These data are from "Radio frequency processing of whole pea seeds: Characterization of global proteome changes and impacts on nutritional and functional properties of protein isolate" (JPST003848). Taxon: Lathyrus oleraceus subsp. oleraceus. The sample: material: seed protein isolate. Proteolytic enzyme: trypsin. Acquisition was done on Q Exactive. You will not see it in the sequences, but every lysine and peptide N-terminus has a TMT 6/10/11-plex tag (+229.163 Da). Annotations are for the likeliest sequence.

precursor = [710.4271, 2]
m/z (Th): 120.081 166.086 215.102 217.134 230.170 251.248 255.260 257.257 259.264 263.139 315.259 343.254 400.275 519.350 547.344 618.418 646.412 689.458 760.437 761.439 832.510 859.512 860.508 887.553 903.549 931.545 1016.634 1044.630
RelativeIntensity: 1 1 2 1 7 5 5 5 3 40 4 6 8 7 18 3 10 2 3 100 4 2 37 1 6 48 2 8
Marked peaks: 761.439 [b5], 931.545 [b7], 263.139 [y2], 860.508 [b6], 547.344 [b3], 646.412 [b4], 400.275 [b2], 1044.630 [b8], 230.170 [whole tag], 519.350 [a3], 903.549 [a7], 343.254 [b1], 832.510 [a6], 315.259 [a1], 618.418 [a4], 215.102 [internal-VD], 1016.634 [a8], 120.081 [imm. F], 166.086 [y1]
Interpretation: LGFVDVALIPF
Estimated confidence: almost certain
Modifications: only the fixed ones
Elemental formula: C68[13C]4H111N12[15N]O16
Matched intensity: 92%
Backbone bonds with an ion: 10 of 10
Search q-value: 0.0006
Precursor neutral mass: 1418.840 Da
Cleavage: one end was not made by the enzyme
Order not fixed by the main ion series: none